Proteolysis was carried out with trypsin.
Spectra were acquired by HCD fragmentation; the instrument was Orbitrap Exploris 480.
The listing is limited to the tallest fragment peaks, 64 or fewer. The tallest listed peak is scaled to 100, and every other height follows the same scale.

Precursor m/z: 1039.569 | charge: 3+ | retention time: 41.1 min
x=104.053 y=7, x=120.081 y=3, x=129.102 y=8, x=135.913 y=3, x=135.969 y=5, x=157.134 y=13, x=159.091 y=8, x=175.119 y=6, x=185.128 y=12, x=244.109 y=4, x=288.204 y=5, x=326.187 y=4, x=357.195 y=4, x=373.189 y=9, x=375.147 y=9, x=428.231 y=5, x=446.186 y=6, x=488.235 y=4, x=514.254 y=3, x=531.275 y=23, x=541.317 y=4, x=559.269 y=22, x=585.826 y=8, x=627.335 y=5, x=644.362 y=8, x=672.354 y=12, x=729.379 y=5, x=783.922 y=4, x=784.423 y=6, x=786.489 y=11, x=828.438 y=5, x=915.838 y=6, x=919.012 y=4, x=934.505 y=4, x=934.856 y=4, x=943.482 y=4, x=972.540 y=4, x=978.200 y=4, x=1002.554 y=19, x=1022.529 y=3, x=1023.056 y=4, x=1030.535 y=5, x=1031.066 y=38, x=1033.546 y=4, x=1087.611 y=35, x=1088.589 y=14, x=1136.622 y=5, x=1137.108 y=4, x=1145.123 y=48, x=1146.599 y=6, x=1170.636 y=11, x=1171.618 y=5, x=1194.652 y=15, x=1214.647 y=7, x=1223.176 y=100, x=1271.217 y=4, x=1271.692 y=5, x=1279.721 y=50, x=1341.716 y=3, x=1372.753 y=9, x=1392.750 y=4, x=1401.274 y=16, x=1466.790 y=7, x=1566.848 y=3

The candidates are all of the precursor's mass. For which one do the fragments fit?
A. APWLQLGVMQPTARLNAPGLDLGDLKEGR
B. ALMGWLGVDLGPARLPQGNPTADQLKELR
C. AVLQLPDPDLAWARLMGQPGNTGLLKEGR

It is B, ALMGWLGVDLGPARLPQGNPTADQLKELR. Ion types: b and y; matched: 2 for A, 27 for B and 2 for C.

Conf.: 90%
Peak annotations: 104.053 is Imm-M | 157.134 is a2+ | 159.091 is Imm-W | 175.119 is y1+ | 185.128 is b2+ | 244.109 is int. GW | 288.204 is y2+ | 357.195 is int. GWL | 373.189 is b4+ | 375.147 is int. MGW | 488.235 is int. LMGW | 531.275 is a5+ | 559.269 is b5+ | 585.826 is y10++ | 644.362 is a6+ | 672.354 is b6+ | 729.379 is b7+ | 783.922 is y14++ | 784.423 is y14++ isotope | 786.489 is y6+ | 828.438 is b8+ | 934.505 is y26+++ | 943.482 is b9+ | 972.540 is y8+ | 1002.554 is y18++ | 1022.529 is b20++ | 1031.066 is y19++ | 1033.546 is precursor-H2O+++ | 1087.611 is y20++ | 1136.622 is y21-NH3++ | 1145.123 is y21++ | 1170.636 is y10+ | 1194.652 is y22++ | 1214.647 is y23-NH3++ | 1223.176 is y23++ | 1271.217 is y24-NH3++ | 1279.721 is y24++ | 1341.716 is y12+ | 1372.753 is y25++ | 1392.750 is y26-NH3++ | 1401.274 is y26++ | 1466.790 is y27++ | 1566.848 is y14+